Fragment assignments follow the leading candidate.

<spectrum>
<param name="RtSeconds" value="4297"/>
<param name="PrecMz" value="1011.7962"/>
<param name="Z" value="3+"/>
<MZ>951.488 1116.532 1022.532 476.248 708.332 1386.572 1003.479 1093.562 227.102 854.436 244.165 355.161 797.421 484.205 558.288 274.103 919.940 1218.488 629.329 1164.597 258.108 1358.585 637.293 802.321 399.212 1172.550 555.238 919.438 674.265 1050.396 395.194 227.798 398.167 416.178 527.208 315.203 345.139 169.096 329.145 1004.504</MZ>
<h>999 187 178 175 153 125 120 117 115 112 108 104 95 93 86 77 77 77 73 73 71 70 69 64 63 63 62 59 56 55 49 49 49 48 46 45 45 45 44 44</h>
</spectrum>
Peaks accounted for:
mz,ion
244.165,y2
315.203,y3
558.288,y6
629.329,y7
797.421,y9
399.212,y9^2
854.436,y10
951.488,y11
476.248,y11^2
1022.532,y12
1093.562,y13
1164.597,y14
919.438,y20^2
1003.479,y22^2
1116.532,y24^2
274.103,b3
345.139,b4
416.178,b5
674.265,b7
802.321,b8
398.167,b5-H2O
527.208,b6-H2O
169.096,int PA
227.102,int PE
258.108,int EQ
329.145,int QEA
355.161,int EQP
395.194,int PEPA
484.205,int EEQP
919.940,y20^2 M+1
First choice: SEGAAEEQPEPAPAPEQEAAAPGPAAGGEAPK with a sodium ion in place of a proton (+21.982 Da); the site is not settled 90%
Source protein: Brain acid soluble protein 1 (Basp1, Q91XV3); Location: 92-123; Species: Mus musculus; Observed mass: 3032.367 Da

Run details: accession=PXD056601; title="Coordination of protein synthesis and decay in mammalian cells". The specimen is from Mus musculus. Enzyme used for proteolysis: trypsin. Instrument = Orbitrap Exploris 480; fragmentation = HCD.